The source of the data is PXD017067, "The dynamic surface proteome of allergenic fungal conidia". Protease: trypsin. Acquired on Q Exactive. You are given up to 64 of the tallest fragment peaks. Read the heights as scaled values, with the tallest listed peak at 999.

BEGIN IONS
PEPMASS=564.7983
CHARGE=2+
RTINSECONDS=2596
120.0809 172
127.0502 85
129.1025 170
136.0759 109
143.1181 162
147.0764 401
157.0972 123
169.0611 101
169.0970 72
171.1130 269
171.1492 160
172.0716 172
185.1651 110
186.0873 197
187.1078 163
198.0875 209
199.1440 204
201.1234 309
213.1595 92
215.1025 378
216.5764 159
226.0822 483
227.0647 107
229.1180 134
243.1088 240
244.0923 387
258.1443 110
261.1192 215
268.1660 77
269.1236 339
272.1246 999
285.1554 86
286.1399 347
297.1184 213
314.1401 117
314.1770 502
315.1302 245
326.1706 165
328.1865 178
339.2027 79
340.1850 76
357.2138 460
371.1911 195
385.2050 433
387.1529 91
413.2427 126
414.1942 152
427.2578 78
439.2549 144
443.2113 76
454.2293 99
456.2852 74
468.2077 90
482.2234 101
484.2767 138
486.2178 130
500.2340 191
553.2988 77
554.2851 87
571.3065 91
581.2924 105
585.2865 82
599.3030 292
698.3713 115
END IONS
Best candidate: VGDIVDVVANGA
Posterior probability: 0.99
PTMs: none; Intensity explained: 45%; From protein: 60S ribosomal protein L21-A (AA0117_g11844, A0A177E366); Protein positions: 36-47
Peak identities: 129.1025 [a2], 147.0764 [y2], 157.0972 [b2], 243.1088 [y3-H2O], 244.0923 [y3-NH3], 261.1192 [y3], 272.1246 [b3], 285.1554 [internal-VAN], 286.1399 [internal-GDI], 315.1302 [y4-NH3], 328.1865 [internal-DIV], 357.2138 [a4], 385.2050 [b4], 413.2427 [internal-VDVV], 414.1942 [y5-NH3], 427.2578 [internal-IVDV], 443.2113 [internal-DIVD], 456.2852 [a5], 484.2767 [b5], 571.3065 [a6], 581.2924 [b6-H2O], 599.3030 [b6], 698.3713 [b7]